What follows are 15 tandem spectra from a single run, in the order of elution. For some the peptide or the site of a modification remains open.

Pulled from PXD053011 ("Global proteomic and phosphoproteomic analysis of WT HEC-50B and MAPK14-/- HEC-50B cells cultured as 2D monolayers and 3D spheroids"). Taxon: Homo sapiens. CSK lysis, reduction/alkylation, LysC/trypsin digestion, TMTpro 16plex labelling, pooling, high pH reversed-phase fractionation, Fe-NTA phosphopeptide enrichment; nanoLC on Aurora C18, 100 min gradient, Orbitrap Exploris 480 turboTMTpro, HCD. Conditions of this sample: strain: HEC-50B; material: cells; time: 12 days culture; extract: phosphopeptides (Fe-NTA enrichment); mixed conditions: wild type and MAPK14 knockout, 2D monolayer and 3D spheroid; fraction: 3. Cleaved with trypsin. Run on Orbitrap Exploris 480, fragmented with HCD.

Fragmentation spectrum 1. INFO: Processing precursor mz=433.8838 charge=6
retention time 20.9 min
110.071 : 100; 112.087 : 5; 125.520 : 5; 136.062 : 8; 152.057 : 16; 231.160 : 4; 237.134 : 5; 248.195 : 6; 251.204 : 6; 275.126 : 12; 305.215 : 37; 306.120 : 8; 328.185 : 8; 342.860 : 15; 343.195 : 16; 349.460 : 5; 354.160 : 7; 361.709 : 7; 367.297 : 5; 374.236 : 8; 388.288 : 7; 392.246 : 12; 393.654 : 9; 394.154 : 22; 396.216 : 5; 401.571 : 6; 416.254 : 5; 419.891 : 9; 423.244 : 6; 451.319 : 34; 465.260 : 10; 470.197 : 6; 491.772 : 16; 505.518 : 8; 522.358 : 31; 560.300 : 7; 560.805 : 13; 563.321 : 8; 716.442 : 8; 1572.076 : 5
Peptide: [TMTpro]-SSSRPC[Carbamidomethyl]S[Phospho]PVHHHEGHAK[TMTpro] (prob. 90%)
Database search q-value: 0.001
Peaks accounted for:
- 110.071: H immonium
- 305.215: whole tag
- 451.319: y1
- 522.358: y2
- 491.772: y6(2+)
- 392.246: b1
- 275.126: int HH
- 716.442: y4
- 328.185: y6(3+)
- 560.300: y7(2+)
- 361.709: b4(2+)
- 423.244: y5(2+)
- 112.087: R-NH3 immonium
- 237.134: int VH

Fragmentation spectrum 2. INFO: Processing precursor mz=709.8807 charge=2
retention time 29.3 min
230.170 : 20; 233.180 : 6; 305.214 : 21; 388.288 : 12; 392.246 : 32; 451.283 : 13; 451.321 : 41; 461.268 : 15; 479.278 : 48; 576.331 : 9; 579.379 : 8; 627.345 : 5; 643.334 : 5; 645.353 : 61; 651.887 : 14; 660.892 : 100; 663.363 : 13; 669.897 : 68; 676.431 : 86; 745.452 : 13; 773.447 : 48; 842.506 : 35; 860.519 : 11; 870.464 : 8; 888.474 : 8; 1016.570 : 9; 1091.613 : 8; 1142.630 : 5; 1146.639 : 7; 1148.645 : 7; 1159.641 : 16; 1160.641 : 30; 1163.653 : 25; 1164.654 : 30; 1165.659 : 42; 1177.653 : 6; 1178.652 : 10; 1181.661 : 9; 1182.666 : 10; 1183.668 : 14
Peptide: [TMTpro]-SSPS[Phospho]PQK[TMTpro] (prob. 99%)
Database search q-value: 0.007
Peaks accounted for:
- 660.892: prec-H3PO4(2+)
- 676.431: y3
- 645.353: b4-H3PO4
- 479.278: b2
- 451.321: y1
- 842.506: y5-H3PO4
- 392.246: b1
- 305.214: whole tag
- 461.268: b2-H2O
- 745.452: y4-H3PO4
- 451.283: a2
- 576.331: b3
- 870.464: b6-H3PO4
- 579.379: y2

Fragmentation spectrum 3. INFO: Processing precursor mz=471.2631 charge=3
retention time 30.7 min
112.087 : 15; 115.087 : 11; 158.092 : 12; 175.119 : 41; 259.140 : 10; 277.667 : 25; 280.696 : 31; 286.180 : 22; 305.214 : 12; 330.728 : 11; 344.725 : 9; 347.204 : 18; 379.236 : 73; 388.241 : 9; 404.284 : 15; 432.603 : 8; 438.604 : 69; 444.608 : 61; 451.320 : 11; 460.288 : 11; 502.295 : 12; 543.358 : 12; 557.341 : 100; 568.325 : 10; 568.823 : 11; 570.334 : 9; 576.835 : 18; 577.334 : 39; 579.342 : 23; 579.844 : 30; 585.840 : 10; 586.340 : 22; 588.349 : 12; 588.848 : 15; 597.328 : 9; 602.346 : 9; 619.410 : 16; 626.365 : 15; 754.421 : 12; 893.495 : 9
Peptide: [TMTpro]-VRQS[Phospho]PLATR (prob. 99%)
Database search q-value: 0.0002
Peaks accounted for:
- 557.341: y5
- 379.236: b4-H3PO4(2+)
- 438.604: prec-H3PO4(3+)
- 175.119: y1
- 280.696: b2(2+)
- 347.204: y3
- 626.365: y6-H3PO4
- 112.087: R-NH3 immonium
- 404.284: b1
- 754.421: y7-H3PO4
- 543.358: b2-NH3
- 158.092: y1-NH3
- 305.214: whole tag
- 460.288: y4
- 259.140: y2-NH3
- 344.725: b3(2+)

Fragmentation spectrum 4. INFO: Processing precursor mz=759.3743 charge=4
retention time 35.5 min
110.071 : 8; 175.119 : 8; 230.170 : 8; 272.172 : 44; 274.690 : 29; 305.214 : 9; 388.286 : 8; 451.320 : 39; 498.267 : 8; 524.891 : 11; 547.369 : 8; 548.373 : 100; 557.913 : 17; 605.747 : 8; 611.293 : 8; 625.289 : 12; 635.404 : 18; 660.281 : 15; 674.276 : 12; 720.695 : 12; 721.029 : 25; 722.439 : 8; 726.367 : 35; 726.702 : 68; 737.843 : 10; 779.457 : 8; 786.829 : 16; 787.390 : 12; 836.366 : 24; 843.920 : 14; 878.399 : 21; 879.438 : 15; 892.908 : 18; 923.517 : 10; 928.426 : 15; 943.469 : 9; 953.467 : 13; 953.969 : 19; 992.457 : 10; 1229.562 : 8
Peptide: [TMTpro]-QESC[Carbamidomethyl]S[Phospho]PHHPQVLAQQGSGSSPK[TMTpro] (prob. 80%) / [TMTpro]-QES[Phospho]C[Carbamidomethyl]SPHHPQVLAQQGSGSSPK[TMTpro] (prob. 15%)
Too few site-determining ions to place the modification firmly.
Peaks accounted for (best match):
- 548.373: y2
- 451.320: y1
- 274.690: y2(2+)
- 836.366: b11(2+)
- 878.399: b5-H3PO4
- 635.404: y3
- 892.908: b12(2+)
- 557.913: b11(3+)
- 786.829: b10(2+)
- 879.438: b13-H3PO4(2+)
- 928.426: b13(2+)
- 843.920: b12-H3PO4(2+)
- 674.276: b8(2+)
- 625.289: b8-H3PO4(2+)
- 524.891: b10(3+)
- 923.517: y7
- 737.843: b10-H3PO4(2+)
- 992.457: b14(2+)
- 943.469: b14-H3PO4(2+)
- 305.214: whole tag
- 779.457: y5
- 722.439: y4
- 110.071: H immonium
- 605.747: b7(2+)

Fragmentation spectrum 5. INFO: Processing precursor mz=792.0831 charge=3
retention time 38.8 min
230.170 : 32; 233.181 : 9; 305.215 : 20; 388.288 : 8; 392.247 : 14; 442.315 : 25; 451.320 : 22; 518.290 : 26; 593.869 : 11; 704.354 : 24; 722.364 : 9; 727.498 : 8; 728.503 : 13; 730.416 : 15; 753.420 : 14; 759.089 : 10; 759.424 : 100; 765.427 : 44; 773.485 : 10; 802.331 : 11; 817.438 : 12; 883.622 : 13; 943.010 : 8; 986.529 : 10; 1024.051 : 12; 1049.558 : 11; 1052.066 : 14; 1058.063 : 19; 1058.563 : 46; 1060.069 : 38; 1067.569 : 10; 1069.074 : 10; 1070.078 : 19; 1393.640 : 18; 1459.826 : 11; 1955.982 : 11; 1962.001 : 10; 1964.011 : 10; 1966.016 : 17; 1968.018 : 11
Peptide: [TMTpro]-SGS[Phospho]GEIGSETSDK[TMTpro]K[TMTpro] (prob. 99%)
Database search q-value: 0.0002
Peaks accounted for:
- 759.424: prec-H3PO4(3+)
- 518.290: b3-H3PO4
- 442.315: y2(2+)
- 704.354: b5-H3PO4
- 451.320: y1
- 305.215: whole tag
- 1393.640: b12-H3PO4
- 730.416: y8(2+)
- 392.247: b1
- 883.622: y2
- 817.438: b6-H3PO4
- 802.331: b5
- 1459.826: y8
- 593.869: y5(2+)
- 943.010: y13-H3PO4(2+)

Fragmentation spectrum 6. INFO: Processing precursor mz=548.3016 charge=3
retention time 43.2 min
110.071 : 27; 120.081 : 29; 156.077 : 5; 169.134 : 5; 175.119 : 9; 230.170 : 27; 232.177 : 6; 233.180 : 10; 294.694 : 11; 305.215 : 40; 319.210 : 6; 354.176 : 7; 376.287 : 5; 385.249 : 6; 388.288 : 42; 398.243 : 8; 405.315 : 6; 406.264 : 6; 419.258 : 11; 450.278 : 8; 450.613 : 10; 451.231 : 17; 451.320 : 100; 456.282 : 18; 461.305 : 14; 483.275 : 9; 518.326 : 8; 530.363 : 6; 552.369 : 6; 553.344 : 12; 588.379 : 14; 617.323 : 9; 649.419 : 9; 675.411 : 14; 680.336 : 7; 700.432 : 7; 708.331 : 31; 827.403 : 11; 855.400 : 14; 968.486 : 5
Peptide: [TMTpro]-NEC[Carbamidomethyl]FLSHK[TMTpro] (prob. 99%)
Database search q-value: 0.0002
Peaks accounted for:
- 451.320: y1
- 305.215: whole tag
- 708.331: b3
- 120.081: F immonium
- 110.071: H immonium
- 588.379: y2
- 855.400: b4
- 675.411: y3
- 419.258: b1
- 827.403: a4
- 294.694: y2(2+)
- 680.336: a3
- 968.486: b5

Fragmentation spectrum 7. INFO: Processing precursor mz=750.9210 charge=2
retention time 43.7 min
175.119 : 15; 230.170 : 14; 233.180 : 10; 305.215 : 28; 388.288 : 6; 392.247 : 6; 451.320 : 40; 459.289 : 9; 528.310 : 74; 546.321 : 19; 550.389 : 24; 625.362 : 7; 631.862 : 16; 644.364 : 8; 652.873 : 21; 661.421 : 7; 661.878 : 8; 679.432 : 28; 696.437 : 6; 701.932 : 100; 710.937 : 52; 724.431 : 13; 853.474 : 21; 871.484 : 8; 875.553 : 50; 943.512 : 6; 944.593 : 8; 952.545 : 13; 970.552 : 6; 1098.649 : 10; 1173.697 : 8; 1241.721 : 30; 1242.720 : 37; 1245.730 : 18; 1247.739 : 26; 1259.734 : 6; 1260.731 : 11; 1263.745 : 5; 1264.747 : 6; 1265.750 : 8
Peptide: [TMTpro]-PGS[Phospho]PVEVK[TMTpro] (prob. 99%)
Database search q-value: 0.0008
Peaks accounted for:
- 701.932: prec-H3PO4(2+)
- 528.310: b3-H3PO4
- 875.553: y5
- 451.320: y1
- 305.215: whole tag
- 679.432: y3
- 550.389: y2
- 853.474: b6-H3PO4
- 952.545: b7-H3PO4
- 724.431: b5-H3PO4
- 459.289: b2
- 661.421: y3-H2O
- 625.362: b4-H3PO4

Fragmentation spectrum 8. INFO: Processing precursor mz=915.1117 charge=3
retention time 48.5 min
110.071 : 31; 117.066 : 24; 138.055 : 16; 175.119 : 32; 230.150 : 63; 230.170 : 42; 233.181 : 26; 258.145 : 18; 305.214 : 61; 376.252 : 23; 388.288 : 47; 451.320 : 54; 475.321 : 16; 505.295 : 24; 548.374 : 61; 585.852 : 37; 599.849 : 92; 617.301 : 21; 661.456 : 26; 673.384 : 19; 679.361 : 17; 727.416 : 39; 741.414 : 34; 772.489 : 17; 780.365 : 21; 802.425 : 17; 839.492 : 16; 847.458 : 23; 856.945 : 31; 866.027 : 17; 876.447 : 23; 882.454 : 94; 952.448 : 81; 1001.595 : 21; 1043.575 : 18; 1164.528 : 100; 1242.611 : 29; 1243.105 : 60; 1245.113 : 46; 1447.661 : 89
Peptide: [TMTpro]-ASESSK[TMTpro]PWPDATYGTGS[Phospho]ASR (prob. 35%) / [TMTpro]-ASESSK[TMTpro]PWPDATYGTGSAS[Phospho]R (prob. 30%) / [TMTpro]-ASESSK[TMTpro]PWPDATYGT[Phospho]GSASR (prob. 20%)
Too few site-determining ions to place the modification firmly.
Peaks accounted for (best match):
- 1164.528: y12-H3PO4
- 882.454: prec-H3PO4(3+)
- 599.849: b6(2+)
- 1447.661: y14-H3PO4
- 952.448: y10-H3PO4
- 305.214: whole tag
- 741.414: b8(2+)
- 175.119: y1
- 376.252: b1
- 847.458: b10(2+)
- 780.365: y8-H3PO4
- 617.301: y7-H3PO4
- 679.361: b4

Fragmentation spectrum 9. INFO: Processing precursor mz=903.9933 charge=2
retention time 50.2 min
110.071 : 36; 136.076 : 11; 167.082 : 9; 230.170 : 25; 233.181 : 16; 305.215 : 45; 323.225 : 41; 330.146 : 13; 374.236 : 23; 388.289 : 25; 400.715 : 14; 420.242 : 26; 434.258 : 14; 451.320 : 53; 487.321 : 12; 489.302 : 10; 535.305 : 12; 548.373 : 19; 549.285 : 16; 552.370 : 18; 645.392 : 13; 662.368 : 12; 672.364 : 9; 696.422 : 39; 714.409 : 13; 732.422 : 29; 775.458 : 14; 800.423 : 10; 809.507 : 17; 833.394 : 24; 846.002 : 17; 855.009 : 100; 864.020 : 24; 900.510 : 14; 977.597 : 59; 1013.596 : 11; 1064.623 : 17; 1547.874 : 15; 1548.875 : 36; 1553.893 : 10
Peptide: [TMTpro]-S[Phospho]LSASPALGSTK[TMTpro] (prob. 95%) / [TMTpro]-SLS[Phospho]ASPALGSTK[TMTpro] (prob. 5%)
Too few site-determining ions to place the modification firmly.
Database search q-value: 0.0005
Peaks accounted for (best match):
- 855.009: prec-H3PO4(2+)
- 977.597: y7
- 451.320: y1
- 305.215: whole tag
- 696.422: y4
- 732.422: b5-H3PO4
- 552.370: y2
- 1064.623: y8
- 809.507: y5
- 900.510: b7-H3PO4
- 645.392: b4-H3PO4
- 487.321: b2-H3PO4
- 1013.596: b8-H3PO4
- 489.302: y7(2+)

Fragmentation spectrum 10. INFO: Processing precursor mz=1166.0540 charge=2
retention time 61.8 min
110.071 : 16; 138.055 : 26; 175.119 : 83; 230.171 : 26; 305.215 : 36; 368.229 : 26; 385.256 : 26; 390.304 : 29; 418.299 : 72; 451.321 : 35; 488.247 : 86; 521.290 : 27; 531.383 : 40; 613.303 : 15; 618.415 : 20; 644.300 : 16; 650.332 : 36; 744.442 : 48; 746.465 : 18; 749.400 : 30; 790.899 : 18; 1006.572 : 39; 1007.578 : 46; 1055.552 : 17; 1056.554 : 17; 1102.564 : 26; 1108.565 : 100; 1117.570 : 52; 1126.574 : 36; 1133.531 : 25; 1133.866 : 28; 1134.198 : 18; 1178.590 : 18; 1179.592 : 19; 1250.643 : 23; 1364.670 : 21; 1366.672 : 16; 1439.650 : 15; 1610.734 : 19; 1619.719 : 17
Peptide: [TMTpro]-LLSSNEDDANILSS[Phospho]PTDR (prob. 75%) / [TMTpro]-LLSSNEDDANILS[Phospho]SPTDR (prob. 15%)
Too few site-determining ions to place the modification firmly.
Peaks accounted for (best match):
- 488.247: y4
- 175.119: y1
- 418.299: b1
- 531.383: b2
- 305.215: whole tag
- 390.304: a1
- 618.415: b3
- 1179.592: b8 iso1
- 1178.590: b8
- 1056.554: y10-H3PO4 iso1
- 1055.552: y10-H3PO4
- 644.300: y6-H3PO4

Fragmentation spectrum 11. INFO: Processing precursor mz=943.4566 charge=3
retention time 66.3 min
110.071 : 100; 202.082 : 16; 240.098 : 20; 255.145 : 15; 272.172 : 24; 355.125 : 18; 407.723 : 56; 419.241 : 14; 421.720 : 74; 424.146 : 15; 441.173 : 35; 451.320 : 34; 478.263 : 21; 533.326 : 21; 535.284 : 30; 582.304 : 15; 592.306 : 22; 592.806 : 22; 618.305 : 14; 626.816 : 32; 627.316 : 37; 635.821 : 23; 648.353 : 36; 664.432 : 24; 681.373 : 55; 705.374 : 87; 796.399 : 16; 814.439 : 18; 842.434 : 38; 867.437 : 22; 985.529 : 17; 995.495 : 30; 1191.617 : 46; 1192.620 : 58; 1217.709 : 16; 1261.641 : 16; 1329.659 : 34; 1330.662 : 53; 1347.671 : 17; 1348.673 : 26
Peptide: [TMTpro]-LDDGHLNNSLSS[Phospho]PVQADVYFPR (prob. 85%) / [TMTpro]-LDDGHLNNSLS[Phospho]SPVQADVYFPR (prob. 10%)
Too few site-determining ions to place the modification firmly.
Peaks accounted for (best match):
- 110.071: H immonium
- 705.374: b4
- 421.720: b5(2+)
- 1192.620: y10 iso1
- 681.373: y5
- 1191.617: y10
- 842.434: b5
- 627.316: b9-H2O(2+) iso1
- 648.353: b3
- 626.816: b9-H2O(2+)
- 995.495: y8
- 535.284: b7(2+)
- 1348.673: y12-H3PO4 iso1
- 272.172: y2
- 635.821: b9(2+)
- 867.437: y7
- 592.806: b8(2+) iso1
- 592.306: b8(2+)
- 478.263: b6(2+)
- 533.326: b2
- 814.439: a5
- 1347.671: y12-H3PO4
- 202.082: int NS
- 796.399: y6
- 582.304: y4
- 255.145: y2-NH3
- 419.241: y3

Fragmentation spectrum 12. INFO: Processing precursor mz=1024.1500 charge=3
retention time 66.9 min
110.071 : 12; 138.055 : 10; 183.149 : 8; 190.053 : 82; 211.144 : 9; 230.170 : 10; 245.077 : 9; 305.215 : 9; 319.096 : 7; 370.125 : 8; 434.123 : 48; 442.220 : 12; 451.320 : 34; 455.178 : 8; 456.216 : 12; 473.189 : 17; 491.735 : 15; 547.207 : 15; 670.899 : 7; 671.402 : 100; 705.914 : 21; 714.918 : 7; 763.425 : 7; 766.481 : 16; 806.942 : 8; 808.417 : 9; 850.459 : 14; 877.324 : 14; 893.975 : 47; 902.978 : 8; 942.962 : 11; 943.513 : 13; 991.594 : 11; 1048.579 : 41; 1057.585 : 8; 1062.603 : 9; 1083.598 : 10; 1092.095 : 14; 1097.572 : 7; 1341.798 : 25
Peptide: [Acetyl]-M[Oxidation]EDLDQSPLVSSSDS[Phospho]PPRPQPAFK[TMTpro] (prob. 95%)
Peaks accounted for:
- 671.402: y9(2+)
- 190.053: b1
- 434.123: b3
- 893.975: y14-H3PO4(2+)
- 1048.579: y17-H3PO4(2+)
- 451.320: y1
- 1341.798: y9
- 705.914: y10-H3PO4(2+)
- 473.189: int EDLD
- 766.481: y4
- 547.207: b4
- 1092.095: y18-H3PO4(2+)
- 850.459: y13-H3PO4(2+)
- 877.324: b7
- 943.513: y15-H3PO4(2+)
- 942.962: y14(2+)
- 991.594: y6
- 305.215: whole tag
- 211.144: int PL
- 245.077: int ED
- 370.125: b3-CH4SO
- 806.942: y12-H3PO4(2+)
- 183.149: int PL-CO
- 1097.572: y17(2+)
- 319.096: b2
- 763.425: y11-H3PO4(2+)

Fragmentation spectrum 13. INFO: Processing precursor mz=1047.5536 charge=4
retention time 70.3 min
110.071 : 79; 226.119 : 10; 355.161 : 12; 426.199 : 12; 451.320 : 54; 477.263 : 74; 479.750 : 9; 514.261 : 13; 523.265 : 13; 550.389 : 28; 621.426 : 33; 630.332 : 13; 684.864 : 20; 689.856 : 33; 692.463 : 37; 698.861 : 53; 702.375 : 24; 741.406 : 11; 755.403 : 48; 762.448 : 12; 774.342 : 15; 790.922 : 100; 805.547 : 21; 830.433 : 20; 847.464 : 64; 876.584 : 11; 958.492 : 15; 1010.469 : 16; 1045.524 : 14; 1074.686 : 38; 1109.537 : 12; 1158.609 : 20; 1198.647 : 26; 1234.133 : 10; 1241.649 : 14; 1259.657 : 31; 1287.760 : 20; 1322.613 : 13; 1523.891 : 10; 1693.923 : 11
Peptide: [TMTpro]-GDPQQQSITHIAIPQEAYNAVHVSGS[Phospho]PTALAAVK[TMTpro] (prob. 80%) / [TMTpro]-GDPQQQSITHIAIPQEAYNAVHVS[Phospho]GSPTALAAVK[TMTpro] (prob. 15%)
Too few site-determining ions to place the modification firmly.
Peaks accounted for (best match):
- 790.922: b12(2+)
- 110.071: H immonium
- 477.263: b2
- 847.464: b13(2+)
- 451.320: y1
- 698.861: b10(2+)
- 755.403: b11(2+)
- 1074.686: y8
- 692.463: y4
- 689.856: b10-H2O(2+)
- 621.426: y3
- 1259.657: b9
- 550.389: y2
- 1198.647: y21-H3PO4(2+)
- 702.375: b4
- 805.547: y5
- 830.433: b5
- 1287.760: y11-H3PO4
- 684.864: y11-NH3(2+)
- 1158.609: b8
- 958.492: b6
- 1045.524: b7
- 1241.649: b9-H2O
- 355.161: int PQE
- 426.199: int PQEA
- 762.448: y13-H3PO4(2+)
- 876.584: y6
- 1693.923: b13
- 226.119: int PQ
- 1523.891: y13-H3PO4
- 1234.133: b20(2+)

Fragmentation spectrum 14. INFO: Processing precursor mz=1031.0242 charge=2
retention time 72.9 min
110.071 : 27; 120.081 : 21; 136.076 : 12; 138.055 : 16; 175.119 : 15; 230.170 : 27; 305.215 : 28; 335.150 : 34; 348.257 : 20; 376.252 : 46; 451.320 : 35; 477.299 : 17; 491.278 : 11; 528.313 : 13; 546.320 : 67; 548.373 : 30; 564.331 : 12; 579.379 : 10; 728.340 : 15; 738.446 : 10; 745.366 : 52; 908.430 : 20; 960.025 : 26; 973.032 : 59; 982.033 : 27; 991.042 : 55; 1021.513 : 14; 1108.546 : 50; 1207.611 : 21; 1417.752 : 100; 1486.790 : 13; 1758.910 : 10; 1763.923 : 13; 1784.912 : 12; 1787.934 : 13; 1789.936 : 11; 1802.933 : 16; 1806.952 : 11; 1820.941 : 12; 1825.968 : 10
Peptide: [TMTpro]-ATS[Phospho]PLVSLYPALEC[Carbamidomethyl]R (prob. 99%)
Peaks accounted for:
- 1417.752: y12
- 546.320: b3-H3PO4
- 745.366: y6
- 1108.546: y9
- 376.252: b1
- 335.150: y2
- 305.215: whole tag
- 982.033: prec-H3PO4(2+)
- 1207.611: y10
- 908.430: y7
- 348.257: a1
- 477.299: b2
- 728.340: y6-NH3
- 175.119: y1
- 1021.513: y8
- 136.076: Y immonium

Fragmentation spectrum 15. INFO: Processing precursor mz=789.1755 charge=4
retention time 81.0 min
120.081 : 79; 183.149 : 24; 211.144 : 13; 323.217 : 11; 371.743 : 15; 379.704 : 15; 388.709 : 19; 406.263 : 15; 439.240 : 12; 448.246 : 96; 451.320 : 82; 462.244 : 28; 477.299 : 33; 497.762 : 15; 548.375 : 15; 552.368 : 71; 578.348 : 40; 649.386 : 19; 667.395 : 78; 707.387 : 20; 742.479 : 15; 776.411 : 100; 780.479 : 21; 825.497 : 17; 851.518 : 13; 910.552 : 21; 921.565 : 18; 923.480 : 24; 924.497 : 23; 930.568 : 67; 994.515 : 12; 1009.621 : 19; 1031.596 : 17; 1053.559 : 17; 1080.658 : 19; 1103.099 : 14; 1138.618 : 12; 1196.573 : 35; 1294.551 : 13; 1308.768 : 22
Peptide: [TMTpro]-TATES[Phospho]FASDPILYRPVAVALDTK[TMTpro] (prob. 99%)
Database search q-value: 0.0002
Peaks accounted for:
- 776.411: b5-H3PO4
- 451.320: y1
- 120.081: F immonium
- 667.395: y3
- 552.368: y2
- 930.568: y14(2+)
- 578.348: b3
- 1196.573: b9-H3PO4
- 477.299: b2
- 183.149: int PI-CO
- 923.480: b6-H3PO4
- 780.479: y4
- 707.387: b4
- 649.386: y3-H2O
- 921.565: y14-H2O(2+)
- 1031.596: y16(2+)
- 825.497: y12(2+)
- 1053.559: b17-H3PO4(2+)
- 406.263: b1
- 1103.099: b18-H3PO4(2+)
- 211.144: int PI
- 851.518: y5
- 1294.551: b9
- 1138.618: b19-H3PO4(2+)
- 994.515: b7-H3PO4